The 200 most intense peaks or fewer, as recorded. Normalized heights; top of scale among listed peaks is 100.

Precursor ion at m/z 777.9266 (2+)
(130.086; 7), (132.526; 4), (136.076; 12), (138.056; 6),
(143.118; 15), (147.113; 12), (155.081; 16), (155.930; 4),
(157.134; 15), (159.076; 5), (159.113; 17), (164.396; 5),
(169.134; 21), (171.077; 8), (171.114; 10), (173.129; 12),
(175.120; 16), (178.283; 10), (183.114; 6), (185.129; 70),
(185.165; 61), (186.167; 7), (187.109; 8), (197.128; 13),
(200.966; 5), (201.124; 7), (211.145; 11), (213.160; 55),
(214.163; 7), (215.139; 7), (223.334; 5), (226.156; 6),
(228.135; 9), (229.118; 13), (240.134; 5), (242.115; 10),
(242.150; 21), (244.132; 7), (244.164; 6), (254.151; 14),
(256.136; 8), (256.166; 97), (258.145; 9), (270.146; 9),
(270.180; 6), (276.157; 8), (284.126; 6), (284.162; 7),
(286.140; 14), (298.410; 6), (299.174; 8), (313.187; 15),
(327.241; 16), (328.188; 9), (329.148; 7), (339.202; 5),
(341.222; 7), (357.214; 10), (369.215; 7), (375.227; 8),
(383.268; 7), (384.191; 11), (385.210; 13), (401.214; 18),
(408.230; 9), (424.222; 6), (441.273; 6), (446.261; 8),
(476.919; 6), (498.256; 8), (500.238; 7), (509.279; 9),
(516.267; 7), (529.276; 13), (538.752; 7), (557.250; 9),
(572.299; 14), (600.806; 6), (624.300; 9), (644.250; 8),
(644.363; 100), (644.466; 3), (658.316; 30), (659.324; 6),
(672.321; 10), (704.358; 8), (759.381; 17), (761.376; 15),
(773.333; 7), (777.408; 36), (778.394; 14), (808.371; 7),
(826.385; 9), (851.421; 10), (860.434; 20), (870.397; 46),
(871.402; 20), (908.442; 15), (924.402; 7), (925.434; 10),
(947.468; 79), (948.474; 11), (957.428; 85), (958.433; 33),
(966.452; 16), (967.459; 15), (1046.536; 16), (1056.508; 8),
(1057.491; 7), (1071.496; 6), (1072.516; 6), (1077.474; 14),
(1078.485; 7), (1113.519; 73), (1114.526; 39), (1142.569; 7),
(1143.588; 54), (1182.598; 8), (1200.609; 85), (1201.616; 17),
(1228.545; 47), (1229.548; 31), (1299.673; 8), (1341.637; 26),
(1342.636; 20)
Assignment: LAAVGPVSTDPTAVEK 99%
Mods: none
Elemental formula: C68H115N17O24
Precursor error: +5.5 ppm
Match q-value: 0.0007
Identified fragments: 644.36 [y6], 256.17 [b3], 1200.61 [y12], 947.47 [y9], 185.13 [b2], 1143.59 [y11], 242.15 [AAV internal], 860.43 [y8], 759.38 [y7], 1201.62 [y12 M+1], 1046.54 [y10], 157.13 [a2], 254.15 [VGP internal], 572.30 [y11^2], 385.21 [PVST internal], 147.11 [y1], 948.47 [y9 M+1], 357.21 [y3-H2O], 270.15 [PTA internal], 258.15 [y2-H2O], 228.14 [AVG internal], 446.26 [y4], 276.16 [y2], 299.17 [AAVG internal], 1182.60 [y12-H2O], 498.26 [PTAVE internal], 375.23 [y3], 1299.67 [y13], 500.24 [PVSTD internal], 369.22 [PTAV internal], 130.09 [y1-NH3], 284.16 [PVS internal], 600.81 [y12^2]

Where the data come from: Cleaved with trypsin. The spectra were recorded on Orbitrap Fusion Lumos.